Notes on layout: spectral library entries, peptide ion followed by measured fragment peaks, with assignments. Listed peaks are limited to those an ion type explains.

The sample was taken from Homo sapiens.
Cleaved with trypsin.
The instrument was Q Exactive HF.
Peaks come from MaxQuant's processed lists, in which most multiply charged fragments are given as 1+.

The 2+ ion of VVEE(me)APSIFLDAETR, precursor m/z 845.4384
1148.594   100% [y_10]
199.145   18% [b_2]
476.249   17% [y_4]
851.427   17% [y_7]
171.149   16% [a_2]
1219.635   16% [y_11]
328.187   11% [b_3]
276.167   10% [y_2]
1362.677   9% [y_12]
372.176   9% [VEE(me) internal]
964.498   7% [y_8]
229.118   6% [VE internal]
1491.731   6% [y_13]
591.272   6% [y_5]
443.211   6% [VEE(me)A internal]
344.145   6% [EE(me)A internal]
175.118   6% [y_1]
704.349   5% [y_6]
169.096   4% [AP internal]
1051.525   4% [y_9]
215.102   4% [E(me)A internal]
326.135   3% [EE(me)A-18 internal]
471.242   3% [b_4]
187.108   3% [E(me)A-28 internal]
201.123   2% [SI internal]
Reliability: fairly confident